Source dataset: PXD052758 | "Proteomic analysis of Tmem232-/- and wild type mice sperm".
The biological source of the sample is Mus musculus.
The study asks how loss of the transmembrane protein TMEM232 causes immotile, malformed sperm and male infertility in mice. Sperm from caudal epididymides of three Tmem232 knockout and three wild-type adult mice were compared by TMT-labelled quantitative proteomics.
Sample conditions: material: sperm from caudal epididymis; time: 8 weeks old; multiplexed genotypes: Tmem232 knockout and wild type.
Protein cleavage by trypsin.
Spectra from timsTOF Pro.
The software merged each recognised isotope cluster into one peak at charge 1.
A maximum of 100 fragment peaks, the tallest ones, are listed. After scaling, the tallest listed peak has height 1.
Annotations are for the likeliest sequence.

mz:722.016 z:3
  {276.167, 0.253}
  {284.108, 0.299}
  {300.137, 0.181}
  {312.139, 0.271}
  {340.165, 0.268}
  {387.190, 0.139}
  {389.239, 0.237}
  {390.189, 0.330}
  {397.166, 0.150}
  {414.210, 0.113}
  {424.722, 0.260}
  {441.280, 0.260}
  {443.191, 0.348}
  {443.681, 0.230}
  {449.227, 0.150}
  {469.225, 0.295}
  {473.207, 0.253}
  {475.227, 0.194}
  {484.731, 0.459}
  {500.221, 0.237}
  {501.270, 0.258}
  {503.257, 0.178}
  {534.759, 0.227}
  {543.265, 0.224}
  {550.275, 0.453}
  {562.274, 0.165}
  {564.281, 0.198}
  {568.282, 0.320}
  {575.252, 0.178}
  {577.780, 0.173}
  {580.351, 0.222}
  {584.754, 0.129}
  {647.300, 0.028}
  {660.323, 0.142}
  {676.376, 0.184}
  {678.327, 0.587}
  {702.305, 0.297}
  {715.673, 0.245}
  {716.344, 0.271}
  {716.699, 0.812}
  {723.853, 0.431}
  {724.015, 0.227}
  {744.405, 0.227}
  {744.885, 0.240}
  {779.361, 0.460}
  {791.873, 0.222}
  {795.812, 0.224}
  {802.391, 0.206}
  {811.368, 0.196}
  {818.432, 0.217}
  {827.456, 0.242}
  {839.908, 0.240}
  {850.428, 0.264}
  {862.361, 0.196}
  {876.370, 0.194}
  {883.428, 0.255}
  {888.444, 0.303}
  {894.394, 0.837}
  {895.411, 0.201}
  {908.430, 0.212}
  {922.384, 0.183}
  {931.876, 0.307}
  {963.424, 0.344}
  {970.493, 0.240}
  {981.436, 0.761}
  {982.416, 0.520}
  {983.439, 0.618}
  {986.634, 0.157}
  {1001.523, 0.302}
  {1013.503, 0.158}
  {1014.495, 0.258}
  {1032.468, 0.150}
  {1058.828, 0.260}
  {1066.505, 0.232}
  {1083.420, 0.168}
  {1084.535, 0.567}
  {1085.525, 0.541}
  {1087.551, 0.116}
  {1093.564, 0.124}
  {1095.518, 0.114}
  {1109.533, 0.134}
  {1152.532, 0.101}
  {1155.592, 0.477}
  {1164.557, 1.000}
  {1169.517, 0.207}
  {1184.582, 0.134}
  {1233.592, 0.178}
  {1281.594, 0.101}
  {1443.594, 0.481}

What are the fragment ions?
678.33	y5
779.36	y6 +T
390.19	y6++
894.39	y7 +D
981.44	y8 +S
276.17	b2 +FK
850.43	b6
1013.50	b7 +Y
1084.54	b8 +A
660.32	y5-H2O
963.42	y8-H2O
1066.51	b8-H2O
716.34	precursor-NH3+++

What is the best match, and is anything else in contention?
FKPWQYYAVSDTEC[Carbamidomethyl]LTR 99%

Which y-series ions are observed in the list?
y5, y6, y7 and y8.

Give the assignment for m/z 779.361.
At m/z 779.361 the ion is y6, which denotes the last 6 residues (TECLTR), charge 1+.

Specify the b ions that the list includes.
b2, b6, b7 and b8.

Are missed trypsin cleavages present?
No missed sites.